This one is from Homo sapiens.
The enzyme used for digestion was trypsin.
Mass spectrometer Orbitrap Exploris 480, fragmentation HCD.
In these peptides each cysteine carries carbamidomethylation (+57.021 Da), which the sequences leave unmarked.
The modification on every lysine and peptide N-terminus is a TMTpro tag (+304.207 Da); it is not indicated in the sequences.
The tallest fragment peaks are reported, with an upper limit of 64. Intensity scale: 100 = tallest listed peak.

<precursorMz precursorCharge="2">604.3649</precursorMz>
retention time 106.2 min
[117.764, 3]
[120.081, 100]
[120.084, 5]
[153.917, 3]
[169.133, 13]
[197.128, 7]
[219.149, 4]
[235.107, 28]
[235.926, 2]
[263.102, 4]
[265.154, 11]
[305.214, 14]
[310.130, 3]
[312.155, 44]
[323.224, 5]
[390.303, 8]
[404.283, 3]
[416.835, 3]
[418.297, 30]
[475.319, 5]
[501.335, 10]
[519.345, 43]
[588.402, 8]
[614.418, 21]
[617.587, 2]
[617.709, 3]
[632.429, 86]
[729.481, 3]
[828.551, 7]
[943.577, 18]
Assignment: ITLPVDFV
Match confidence: secure
Modifications: only the fixed ones; Elemental formula: C52[13C]7H95N9[15N]2O15; Precursor mass error: -2.7 ppm; Share of listed intensity explained: 90%; Backbone bonds with an ion: 6 of 7; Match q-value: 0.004; Precursor neutral mass: 1206.715 Da; Order not fixed by the main ion series: F7-V8
Peak assignments: immonium F (120.081) | PV-28 internal (169.133) | PV internal (197.128) | DF-28 internal (235.107) | DF internal (263.102) | y2 (265.154) | whole tag (305.214) | PVD internal (312.155) | a1 (390.303) | b1 (418.297) | b2-18 (501.335) | b2 (519.345) | b3-18 (614.418) | b3 (632.429) | b4 (729.481) | b5 (828.551) | b6 (943.577)